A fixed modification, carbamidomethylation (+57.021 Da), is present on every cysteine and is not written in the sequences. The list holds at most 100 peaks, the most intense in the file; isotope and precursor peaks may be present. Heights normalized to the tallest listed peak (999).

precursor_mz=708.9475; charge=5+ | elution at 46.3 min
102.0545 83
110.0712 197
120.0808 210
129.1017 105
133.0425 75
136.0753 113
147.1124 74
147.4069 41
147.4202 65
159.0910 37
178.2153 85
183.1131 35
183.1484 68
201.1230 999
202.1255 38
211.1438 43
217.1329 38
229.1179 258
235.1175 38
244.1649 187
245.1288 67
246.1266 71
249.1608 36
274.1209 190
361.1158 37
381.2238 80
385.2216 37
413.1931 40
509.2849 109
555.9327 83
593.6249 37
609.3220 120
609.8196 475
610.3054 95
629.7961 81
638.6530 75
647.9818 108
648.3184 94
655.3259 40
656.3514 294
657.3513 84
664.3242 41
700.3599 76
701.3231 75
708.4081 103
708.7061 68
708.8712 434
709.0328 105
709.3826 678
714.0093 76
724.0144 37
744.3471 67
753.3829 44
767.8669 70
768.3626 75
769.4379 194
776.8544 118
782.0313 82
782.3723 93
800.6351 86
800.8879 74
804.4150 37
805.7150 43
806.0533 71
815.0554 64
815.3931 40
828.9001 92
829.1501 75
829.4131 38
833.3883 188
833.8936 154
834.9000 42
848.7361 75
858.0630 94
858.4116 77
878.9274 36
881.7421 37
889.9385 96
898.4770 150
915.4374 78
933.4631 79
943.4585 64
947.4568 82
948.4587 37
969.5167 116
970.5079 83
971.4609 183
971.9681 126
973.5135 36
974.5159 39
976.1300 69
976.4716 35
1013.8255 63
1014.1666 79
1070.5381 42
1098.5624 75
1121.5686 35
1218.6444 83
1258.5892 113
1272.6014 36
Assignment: DILCLVEHN(+0.98)GIHPEQHIYICEAELFQHPK
Certainty: 80%
Close rivals: DILCLVEHNGIHPEQ(+0.98)HIYICEAELFQHPK - 10%
These differ only in where the modification sits.
Measured neutral mass: 3539.701 Da
Fragment ions for the leading candidate: 147.1124: y1, 244.1649: y2, 381.2238: y3, 509.2849: y4, 656.3514: y5, 769.4379: y6, 385.2216: y6^2, 898.4770: y7, 969.5167: y8, 1098.5624: y9, 1258.5892: y10, 629.7961: y10^2, 767.8669: y12^2, 976.1300: y24^3, 1013.8255: y25^3, 229.1179: b2, 878.9274: b15^2, 947.4568: b16^2, 724.0144: b18^3, 815.0554: b20^3, 858.0630: b21^3, 881.7421: b22^3, 129.1017: y1-H2O, 1272.6014: y21-NH3^2, 201.1230: a2, 235.1175: internal HP, 246.1266: internal LC-CO, 274.1209: internal LC, 361.1158: internal CEA, 413.1931: internal FQH, 768.3626: internal PEQHIY, 102.0545: imm. E, 110.0712: imm. H, 120.0808: imm. F, 133.0425: imm. C(cam), 136.0753: imm. Y, 202.1255: a2 M+1, 657.3513: y5 M+1, 815.3931: b20^3 M+1, 858.4116: b21^3 M+1, 970.5079: y8 M+1, 976.4716: y24^3 M+1, 1014.1666: y25^3 M+1

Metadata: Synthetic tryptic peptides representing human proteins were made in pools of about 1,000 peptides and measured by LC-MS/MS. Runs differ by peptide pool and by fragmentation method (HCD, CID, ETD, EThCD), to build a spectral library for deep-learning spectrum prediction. Experimental condition: run type: standard; material: synthetic tryptic peptide pool. Fragmentation by HCD; spectra measured on Orbitrap Fusion ETD. No biological sample was used; the peptides were synthesised.